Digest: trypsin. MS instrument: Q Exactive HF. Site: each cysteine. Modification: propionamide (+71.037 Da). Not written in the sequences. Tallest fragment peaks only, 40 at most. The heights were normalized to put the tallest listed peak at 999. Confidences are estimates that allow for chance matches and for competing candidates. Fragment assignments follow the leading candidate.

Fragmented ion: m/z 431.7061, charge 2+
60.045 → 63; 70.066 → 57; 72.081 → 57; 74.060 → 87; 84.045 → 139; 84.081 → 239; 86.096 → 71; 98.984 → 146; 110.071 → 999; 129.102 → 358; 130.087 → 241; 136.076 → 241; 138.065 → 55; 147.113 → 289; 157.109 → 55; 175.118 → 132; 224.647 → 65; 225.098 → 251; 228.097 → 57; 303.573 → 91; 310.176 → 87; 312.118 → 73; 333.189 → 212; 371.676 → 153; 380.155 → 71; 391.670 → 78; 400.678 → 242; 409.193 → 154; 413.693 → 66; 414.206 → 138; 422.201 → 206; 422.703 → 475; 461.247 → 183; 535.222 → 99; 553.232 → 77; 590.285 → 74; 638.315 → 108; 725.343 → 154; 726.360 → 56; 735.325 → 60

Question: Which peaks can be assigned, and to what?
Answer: y1 +K (147.11), y2 +Y (310.18), y6 (638.32), y7 +S (725.34), b2 +HS (225.10), b6 (553.23), y1-H2O (129.10), y1-NH3 (130.09), b6-H2O (535.22), prec-H2O^2 (422.70), imm(S) (60.05), imm(P) (70.07), imm(K-NH3) (84.08), imm(H) (110.07), imm(Y) (136.08)

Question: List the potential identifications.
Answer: HSGPSSYK, very strong

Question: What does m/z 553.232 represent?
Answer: m/z 553.232 is assigned as b6, that is, the first 6 residues (HSGPSS), charge 1+.

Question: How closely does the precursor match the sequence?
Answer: Error in ppm: -0.5 (calculated m/z 431.7063).

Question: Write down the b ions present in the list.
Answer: b2 and b6.